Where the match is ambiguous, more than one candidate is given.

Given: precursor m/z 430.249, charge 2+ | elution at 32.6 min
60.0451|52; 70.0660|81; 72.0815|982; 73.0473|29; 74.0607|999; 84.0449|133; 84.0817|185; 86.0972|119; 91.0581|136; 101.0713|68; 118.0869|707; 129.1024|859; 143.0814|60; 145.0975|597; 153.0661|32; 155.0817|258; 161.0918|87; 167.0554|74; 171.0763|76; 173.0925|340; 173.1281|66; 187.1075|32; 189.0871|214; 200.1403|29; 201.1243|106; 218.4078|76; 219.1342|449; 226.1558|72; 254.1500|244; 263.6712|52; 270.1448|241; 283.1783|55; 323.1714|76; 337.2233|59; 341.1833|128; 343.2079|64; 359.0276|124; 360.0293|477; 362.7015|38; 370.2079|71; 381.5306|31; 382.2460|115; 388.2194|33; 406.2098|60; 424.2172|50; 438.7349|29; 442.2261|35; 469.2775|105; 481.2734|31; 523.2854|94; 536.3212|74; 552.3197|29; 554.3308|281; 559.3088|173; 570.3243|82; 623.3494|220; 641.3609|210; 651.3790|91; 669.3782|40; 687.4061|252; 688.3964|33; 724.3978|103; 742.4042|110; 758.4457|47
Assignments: y1 118.0869 | y2 219.1342 | y6 559.3088 | y7 687.4061 | y8 758.4457 | b2 173.0925 | b6 554.3308 | b7 641.3609 | b8 742.4042 | y2-H2O 201.1243 | b2-H2O 155.0817 | b3-H2O 283.1783 | b6-H2O 536.3212 | b7-H2O 623.3494 | b8-H2O 724.3978 | b8-H2O 2+ 362.7015 | a1 74.0607 | a2 145.0975 | int ST-CO 161.0918 | int ST-H2O 171.0763 | int VS 187.1075 | int ST 189.0871 | int AK 200.1403 | int KP 226.1558 | int PGV 254.1500 | int PGVS 341.1833 | int KPGV 382.2460 | Imm-S 60.0451 | Imm-P 70.0660 | Imm-V 72.0815 | Imm-K-NH3 84.0817
Putative peptide: TAKPGVSTV [near certain, 99%]
Chemical formula: C37H66N10O13
Calculated monoisotopic mass: 858.4811 Da
Share of listed intensity explained: 67%
Cleavages seen: 6 of 8
Organism: Homo sapiens
Observed mass: 858.483 Da

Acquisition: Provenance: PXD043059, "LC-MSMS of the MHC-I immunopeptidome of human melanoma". The sample material stems from Homo sapiens. Sample details: extract: MHC class I immunoprecipitated peptides. The samples were not digested with a protease. Acquired on orbitrap.